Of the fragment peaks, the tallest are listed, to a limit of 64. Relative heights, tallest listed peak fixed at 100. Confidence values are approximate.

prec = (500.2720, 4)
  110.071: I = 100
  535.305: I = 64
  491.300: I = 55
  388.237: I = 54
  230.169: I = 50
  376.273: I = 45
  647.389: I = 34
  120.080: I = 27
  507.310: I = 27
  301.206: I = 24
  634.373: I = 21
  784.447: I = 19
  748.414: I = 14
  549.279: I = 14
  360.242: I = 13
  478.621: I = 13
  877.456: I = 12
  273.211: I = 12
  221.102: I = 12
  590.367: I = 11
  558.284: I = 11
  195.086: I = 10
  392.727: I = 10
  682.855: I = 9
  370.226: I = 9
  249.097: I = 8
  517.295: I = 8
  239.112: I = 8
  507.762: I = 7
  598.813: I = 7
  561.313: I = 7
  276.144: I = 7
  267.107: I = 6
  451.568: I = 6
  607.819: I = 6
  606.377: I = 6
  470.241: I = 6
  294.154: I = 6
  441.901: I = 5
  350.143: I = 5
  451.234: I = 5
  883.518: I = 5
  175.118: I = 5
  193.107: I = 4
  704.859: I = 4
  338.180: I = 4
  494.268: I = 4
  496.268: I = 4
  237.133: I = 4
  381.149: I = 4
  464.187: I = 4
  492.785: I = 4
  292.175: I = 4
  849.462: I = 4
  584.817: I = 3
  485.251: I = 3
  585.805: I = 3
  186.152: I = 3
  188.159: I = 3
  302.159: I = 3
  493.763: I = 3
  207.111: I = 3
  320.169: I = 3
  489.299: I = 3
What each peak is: y1 376.273, y2 491.300, y3 590.367, y4 647.389, y5 784.447, y5(2+) 392.727, y6 883.518, y7(2+) 492.785, y8(2+) 561.313, y10(2+) 682.855, b1 301.206, b2 388.237, b3 535.305, b4 634.373, b5 748.414, b6 877.456, b7(2+) 507.762, b8(2+) 558.284, b9(2+) 607.819, b10(3+) 451.234, b11(2+) 704.859, b11(3+) 470.241, b2-18 370.226, b3-18 517.295, b8-18(2+) 549.279, b9-18(2+) 598.813, a1 273.211, a2 360.242, a3 507.310, a4 606.377, a6 849.462, HG internal 195.086, HT-18 internal 221.102, VH internal 237.133, HT internal 239.112, EH-18 internal 249.097, EH internal 267.107, VHG internal 294.154, HTV-18 internal 320.169, HTV internal 338.180, NEH internal 381.149, imm(H) 110.071, imm(F) 120.080, intact tag 230.169, b10(3+) 13C 451.568
Hits:
1. [TMT6plex]-ASFVNEHTVHGVDK[TMT6plex]	99%
Formula: C83[13C]8H142N22[15N]2O26
Precursor error: -7.4 ppm
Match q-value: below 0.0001
Protein: Thioredoxin reductase 2, mitochondrial (Txnrd2, Q9Z0J5)
Protein positions: 161-174

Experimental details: Species listed for the study: Mus musculus and Rattus norvegicus. The proteins underwent trypsin digestion. Spectra from Q Exactive HF.